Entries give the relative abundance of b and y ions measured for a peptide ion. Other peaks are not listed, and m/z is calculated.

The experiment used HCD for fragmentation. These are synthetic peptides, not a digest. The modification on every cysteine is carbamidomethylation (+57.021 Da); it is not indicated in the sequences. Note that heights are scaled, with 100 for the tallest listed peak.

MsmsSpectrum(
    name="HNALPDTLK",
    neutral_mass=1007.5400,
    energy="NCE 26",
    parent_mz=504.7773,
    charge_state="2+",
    peak_list=[(147.113,50,"y1"),(252.109,50,"b2"),(260.197,6,"y2"),(323.146,13,"b3"),(361.245,36,"y3"),(436.230,41,"b4"),(476.271,13,"y4"),(573.324,42,"y5"),(648.310,25,"b6"),(686.408,15,"y6"),(749.358,24,"b7"),(757.445,67,"y7"),(862.442,27,"b8"),(871.488,100,"y8")]
)

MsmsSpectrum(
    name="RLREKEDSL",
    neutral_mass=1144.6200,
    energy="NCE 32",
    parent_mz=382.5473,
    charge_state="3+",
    peak_list=[(132.102,31,"y1"),(213.650,5,"b3^2+"),(219.134,7,"y2"),(278.172,11,"b4^2+"),(342.219,15,"b5^2+"),(406.741,20,"b6^2+"),(426.294,3,"b3"),(464.254,100,"b7^2+"),(507.770,32,"b8^2+"),(555.336,7,"b4")]
)

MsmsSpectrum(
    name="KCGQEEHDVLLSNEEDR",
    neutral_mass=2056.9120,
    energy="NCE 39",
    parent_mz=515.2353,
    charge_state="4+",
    peak_list=[(175.119,51,"y1"),(290.146,18,"y2"),(419.188,14,"y3"),(435.182,9,"b7^2+"),(492.696,100,"b8^2+"),(542.230,33,"b9^2+"),(548.231,13,"y4"),(595.288,2,"y10^2+"),(598.772,13,"b10^2+"),(603.255,2,"b5"),(662.274,10,"y5"),(732.298,13,"b6"),(749.306,7,"y6"),(984.384,3,"b8")]
)

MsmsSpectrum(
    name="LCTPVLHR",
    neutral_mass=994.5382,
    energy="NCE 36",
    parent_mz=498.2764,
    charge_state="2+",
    peak_list=[(175.119,100,"y1"),(274.122,23,"b2"),(311.195,11,"y5^2+"),(312.178,16,"y2"),(361.719,4,"y6^2+"),(425.262,21,"y3"),(524.330,13,"y4"),(621.383,77,"y5"),(722.431,30,"y6"),(882.461,4,"y7")]
)

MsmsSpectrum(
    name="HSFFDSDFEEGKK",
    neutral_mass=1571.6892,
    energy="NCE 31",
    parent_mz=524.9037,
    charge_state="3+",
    peak_list=[(147.113,76,"y1"),(225.098,40,"b2"),(275.208,11,"y2"),(317.635,11,"b5^2+"),(332.229,45,"y3"),(369.195,57,"y6^2+"),(372.167,43,"b3"),(426.709,16,"y7^2+"),(461.272,62,"y4"),(470.225,25,"y8^2+"),(519.235,99,"b4"),(590.314,89,"y5"),(601.272,17,"y10^2+"),(634.262,87,"b5"),(718.322,13,"y12^2+"),(737.383,100,"y6"),(836.321,94,"b7"),(852.410,36,"y7"),(939.442,18,"y8")]
)

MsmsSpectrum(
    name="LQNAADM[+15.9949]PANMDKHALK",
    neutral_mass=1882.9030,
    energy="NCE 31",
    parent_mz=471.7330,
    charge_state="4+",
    peak_list=[(147.113,24,"y1"),(234.650,4,"y4^2+"),(242.150,31,"b2"),(260.197,14,"y2"),(298.698,6,"y5^2+"),(331.234,14,"y3"),(356.193,16,"b3"),(375.534,12,"y10^3+"),(421.731,4,"y7^2+"),(427.230,27,"b4"),(468.293,18,"y4"),(478.753,16,"y8^2+"),(498.267,8,"b5"),(510.246,2,"y14^3+"),(514.271,17,"y9^2+"),(562.798,100,"y10^2+"),(596.388,12,"y5"),(613.294,38,"b6"),(636.315,8,"y11^2+"),(693.829,5,"y12^2+"),(711.415,11,"y6"),(729.347,4,"y13^2+"),(760.329,3,"b7"),(842.455,8,"y7"),(956.498,15,"y8"),(1027.535,9,"y9"),(1124.588,7,"y10")]
)

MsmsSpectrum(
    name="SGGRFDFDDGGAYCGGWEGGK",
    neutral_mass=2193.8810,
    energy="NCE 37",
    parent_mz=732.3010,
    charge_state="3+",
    peak_list=[(145.061,17,"b2"),(147.113,52,"y1"),(204.134,33,"y2"),(261.156,96,"y3"),(358.183,9,"b4"),(390.198,55,"y4"),(425.679,16,"y8^2+"),(441.691,11,"b8^2+"),(499.204,13,"b9^2+"),(576.278,20,"y5"),(620.279,60,"b6"),(633.299,32,"y6"),(690.321,100,"y7"),(767.347,13,"b7"),(850.351,81,"y8"),(882.374,50,"b8"),(997.401,41,"b9"),(997.410,41,"y18^2+"),(1013.415,35,"y9"),(1111.444,54,"b11"),(1182.481,46,"b12")]
)

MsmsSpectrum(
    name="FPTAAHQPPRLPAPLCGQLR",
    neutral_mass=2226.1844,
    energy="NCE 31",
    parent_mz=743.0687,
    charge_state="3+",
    peak_list=[(175.119,8,"y1"),(245.128,10,"b2"),(346.176,7,"b3"),(417.213,5,"b4"),(488.250,9,"b5"),(625.309,8,"b6"),(633.314,4,"y5"),(737.919,100,"y13^2+"),(753.368,23,"b7"),(801.948,34,"y14^2+"),(843.451,4,"y7"),(870.478,55,"y15^2+"),(905.997,26,"y16^2+"),(941.515,24,"y17^2+"),(970.502,6,"b18^2+"),(992.039,70,"y18^2+"),(1011.540,11,"y9"),(1040.565,12,"y19^2+")]
)

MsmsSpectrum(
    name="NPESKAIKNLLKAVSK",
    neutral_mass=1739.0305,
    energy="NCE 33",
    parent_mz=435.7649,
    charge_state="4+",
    peak_list=[(147.113,47,"y1"),(202.629,3,"y4^2+"),(212.103,5,"b2"),(234.145,46,"y2"),(266.676,8,"y5^2+"),(323.218,6,"y6^2+"),(333.213,18,"y3"),(334.222,4,"y9^3+"),(371.917,6,"y10^3+"),(379.760,2,"y7^2+"),(395.596,7,"y11^3+"),(404.250,58,"y4"),(434.748,8,"b8^2+"),(436.782,15,"y8^2+"),(438.294,5,"y12^3+"),(467.305,16,"y13^3+"),(500.829,27,"y9^2+"),(510.319,14,"y14^3+"),(531.982,3,"b15^3+"),(532.345,46,"y5"),(542.670,100,"y15^3+"),(557.371,12,"y10^2+"),(592.890,22,"y11^2+"),(645.429,20,"y6"),(656.937,5,"y12^2+"),(700.453,20,"y13^2+"),(758.513,8,"y7"),(764.975,18,"y14^2+"),(872.556,12,"y8"),(1000.651,4,"y9")]
)

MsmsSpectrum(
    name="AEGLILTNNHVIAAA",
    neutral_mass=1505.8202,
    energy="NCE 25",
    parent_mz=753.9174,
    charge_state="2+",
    peak_list=[(161.092,43,"y2"),(201.087,43,"b2"),(258.108,30,"b3"),(371.193,90,"b4"),(405.217,59,"y8^2+"),(484.277,45,"b5"),(581.814,29,"b11^2+"),(638.356,56,"b12^2+"),(653.878,33,"y13^2+"),(673.875,42,"b13^2+"),(709.394,100,"b14^2+"),(1023.558,54,"y10"),(1136.642,43,"y11")]
)

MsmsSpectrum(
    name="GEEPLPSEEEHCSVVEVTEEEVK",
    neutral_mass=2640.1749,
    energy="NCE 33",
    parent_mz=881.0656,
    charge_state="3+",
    peak_list=[(147.113,21,"y1"),(187.071,70,"b2"),(246.181,22,"y2"),(316.114,13,"b3"),(375.224,12,"y3"),(413.167,8,"b4"),(504.266,12,"y4"),(526.251,10,"b5"),(633.309,12,"y5"),(734.357,31,"y6"),(772.867,9,"y13^2+"),(833.425,25,"y7"),(962.468,32,"y8"),(1009.947,12,"y17^2+"),(1058.473,100,"y18^2+"),(1061.536,24,"y9"),(1160.604,7,"y10"),(1163.541,13,"y20^2+"),(1247.637,17,"y11"),(1407.667,17,"y12"),(1544.726,6,"y13")]
)